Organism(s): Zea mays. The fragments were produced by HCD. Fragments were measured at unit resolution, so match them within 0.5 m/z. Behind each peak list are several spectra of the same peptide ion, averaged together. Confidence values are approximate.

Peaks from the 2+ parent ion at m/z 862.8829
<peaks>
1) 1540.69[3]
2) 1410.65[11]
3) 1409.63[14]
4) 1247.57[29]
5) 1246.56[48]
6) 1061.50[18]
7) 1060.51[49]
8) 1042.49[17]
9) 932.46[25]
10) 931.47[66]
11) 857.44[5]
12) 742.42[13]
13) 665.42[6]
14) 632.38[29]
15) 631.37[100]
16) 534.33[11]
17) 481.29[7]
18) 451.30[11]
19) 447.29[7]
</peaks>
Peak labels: 447.29 y4; 534.33 y5 +S; 631.37 y6 +P; 931.47 y9 +GNE; 1060.51 y10 +E; 1246.56 y11 +W; 1409.63 y12 +Y; 1540.69 y13 +M; 665.42 b5; 742.42 y7-18; 857.44 y8-17; 1042.49 y10-18; 451.30 a4; 632.38 y6 M+1; 932.46 y9 M+1; 1061.50 y10 M+1; 1247.57 y11 M+1; 1410.65 y12 M+1
Top hit: IAMYWEGNEPSQDGK 0.99
Modifications: none
Chemical formula: C75H109N19O26S
Monoisotopic mass: 1723.7512 Da
Bonds covered: 8 of 14
Residues whose order the peaks leave open: I1-A2, G7-E9, Q12-K15